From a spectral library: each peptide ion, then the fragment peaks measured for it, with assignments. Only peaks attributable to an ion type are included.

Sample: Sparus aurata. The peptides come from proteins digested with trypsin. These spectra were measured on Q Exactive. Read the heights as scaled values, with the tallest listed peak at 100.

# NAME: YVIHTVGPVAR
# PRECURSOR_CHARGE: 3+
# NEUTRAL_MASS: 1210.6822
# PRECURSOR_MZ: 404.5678
|MZ|norm. int. [%]|Ion|
|:---|:---|:---|
|86.096|55|L/I immonium|
|110.071|30|H immonium|
|112.087|2|R-NH3 immonium|
|127.086|4|int. GP-CO|
|136.075|100|Y immonium|
|155.080|3|int. GP|
|158.091|3|y1-NH3|
|169.132|2|int. PV-CO|
|173.127|88|int. TV-CO|
|175.118|17|y1|
|183.112|4|int. TV-H2O|
|197.127|8|int. PV|
|201.122|14|int. TV|
|221.102|2|int. HT-H2O|
|221.641|8|y4^2+|
|223.154|4|int. IH-CO|
|229.127|2|y2-NH3|
|235.142|27|a2|
|239.112|6|int. HT|
|240.133|2|int. TVG-H2O|
|246.154|7|y2|
|251.149|19|int. IH|
|254.148|2|int. VGP|
|258.143|5|int. TVG|
|263.137|5|b2|
|334.183|2|int. IHT-H2O|
|338.180|2|int. HTV|
|345.222|10|y3|
|350.216|4|int. VIH|
|352.196|5|int. IHT|
|409.733|23|y8-H2O^2+|
|418.738|14|y8^2+|
|442.274|9|y4|
|451.263|6|int. VIHT|
|466.274|7|y9-H2O^2+|
|475.279|2|y9^2+|
|482.269|2|y5-NH3|
|499.296|26|y5|
|513.279|3|b4|
|515.809|2|y10-H2O^2+|
|524.813|2|y10^2+|
|596.315|2|b5-H2O|
|598.363|14|y6|
|614.325|2|b5|
|681.399|3|y7-H2O|
|699.410|25|y7|
|836.468|3|y8|
END
Confidence: 99%

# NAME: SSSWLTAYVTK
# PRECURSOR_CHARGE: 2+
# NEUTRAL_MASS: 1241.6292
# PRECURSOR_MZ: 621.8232
|MZ|norm. int. [%]|Ion|
|:---|:---|:---|
|86.097|100|L/I immonium|
|129.102|34|y1-H2O|
|130.086|13|y1-NH3|
|136.075|27|Y immonium|
|147.076|9|a2|
|147.112|19|y1|
|157.060|7|b2-H2O|
|159.091|27|W immonium|
|175.071|6|b2|
|244.092|8|b3-H2O|
|248.159|11|y2|
|347.227|6|y3|
|430.169|4|b4-H2O|
|435.222|3|int. TAYV|
|510.290|5|y4|
|581.328|4|y5|
|682.375|19|y6|
|795.457|21|y7|
|981.537|4|y8|
|1068.570|3|y9|
END
Confidence: 99%

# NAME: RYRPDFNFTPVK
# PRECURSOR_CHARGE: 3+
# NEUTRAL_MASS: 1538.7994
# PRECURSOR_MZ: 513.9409
|MZ|norm. int. [%]|Ion|
|:---|:---|:---|
|120.080|100|F immonium|
|129.102|73|y1-H2O|
|130.086|81|y1-NH3|
|136.075|62|Y immonium|
|147.112|96|y1|
|298.175|37|int. TPV|
|343.232|15|y3|
|344.678|39|b5^2+|
|475.233|55|b7^2+|
|548.767|60|b8^2+|
|590.286|44|b9-H2O^2+|
|599.291|70|b9^2+|
|638.811|13|b10-H2O^2+|
|647.816|11|b10^2+|
|671.322|8|b5-NH3|
|683.352|25|y11-H2O^2+|
|683.854|25|y11-H2O^2+ isotope|
|697.348|15|b11^2+|
END
Confidence: 99%

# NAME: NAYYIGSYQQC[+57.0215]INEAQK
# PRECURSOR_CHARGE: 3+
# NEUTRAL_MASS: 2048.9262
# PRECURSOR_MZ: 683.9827
|MZ|norm. int. [%]|Ion|
|:---|:---|:---|
|147.112|62|y1|
|158.092|62|a2|
|186.086|43|b2|
|258.144|25|y2-NH3|
|275.170|18|y2|
|346.207|31|y3|
|349.149|100|b3|
|475.249|25|y4|
|512.211|26|b4|
|589.291|71|y5|
|702.372|48|y6|
|862.404|60|y7|
|973.433|24|y8-NH3|
|990.461|29|y8|
|1101.493|15|y9-NH3|
END
Confidence: 99%